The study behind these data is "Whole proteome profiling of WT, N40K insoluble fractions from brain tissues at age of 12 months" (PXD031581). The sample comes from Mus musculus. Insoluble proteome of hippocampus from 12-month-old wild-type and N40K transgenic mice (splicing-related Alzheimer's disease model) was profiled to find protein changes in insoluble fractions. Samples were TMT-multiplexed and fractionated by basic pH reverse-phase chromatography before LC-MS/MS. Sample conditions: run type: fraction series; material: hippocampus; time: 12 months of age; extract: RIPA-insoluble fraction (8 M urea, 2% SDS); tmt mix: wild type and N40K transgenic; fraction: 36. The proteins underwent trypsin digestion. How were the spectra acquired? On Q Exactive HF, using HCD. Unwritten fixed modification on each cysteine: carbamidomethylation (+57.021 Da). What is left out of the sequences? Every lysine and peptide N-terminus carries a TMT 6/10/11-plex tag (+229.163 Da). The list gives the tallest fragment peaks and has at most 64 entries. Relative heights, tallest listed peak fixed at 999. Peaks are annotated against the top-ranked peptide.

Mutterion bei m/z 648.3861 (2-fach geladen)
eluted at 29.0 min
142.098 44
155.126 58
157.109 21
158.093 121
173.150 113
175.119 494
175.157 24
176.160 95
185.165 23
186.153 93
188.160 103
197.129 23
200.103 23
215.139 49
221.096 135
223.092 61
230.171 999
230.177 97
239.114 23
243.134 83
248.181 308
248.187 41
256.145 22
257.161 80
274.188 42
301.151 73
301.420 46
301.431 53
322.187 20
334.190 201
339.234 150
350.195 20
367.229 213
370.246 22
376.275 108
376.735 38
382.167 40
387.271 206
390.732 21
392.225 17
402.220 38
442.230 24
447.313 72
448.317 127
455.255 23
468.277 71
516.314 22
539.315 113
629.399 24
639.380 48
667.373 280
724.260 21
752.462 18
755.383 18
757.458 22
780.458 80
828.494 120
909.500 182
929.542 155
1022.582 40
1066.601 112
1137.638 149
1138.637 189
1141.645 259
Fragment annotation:
m/z 175.119: y1
m/z 274.188: y2
m/z 387.271: y3
m/z 516.314: y4
m/z 629.399: y5
m/z 757.458: y6
m/z 828.494: y7
m/z 929.542: y8
m/z 367.229: b1
m/z 468.277: b2
m/z 539.315: b3
m/z 667.373: b4
m/z 334.190: b4++
m/z 780.458: b5
m/z 390.732: b5++
m/z 909.500: b6
m/z 455.255: b6++
m/z 1022.582: b7
m/z 157.109: y1-H2O
m/z 158.093: y1-NH3
m/z 257.161: y2-NH3
m/z 370.246: y3-NH3
m/z 339.234: a1
m/z 752.462: a5
m/z 639.380: parent-H2O++
m/z 200.103: int. AQ
m/z 215.139: int. IE-CO
m/z 243.134: int. IE
m/z 301.151: int. TAQ
m/z 442.230: int. AQIE
m/z 230.171: intact tag
Best match: HTAQIEIVR
Match probability: 99%
Next best: none
Molecular formula: C54[13C]4H99N16[15N]O16; Monoisotopic mass: 1294.7560 Da; Error: +1.3 ppm; Observed mass: 1294.758 Da; Order taken from the database: none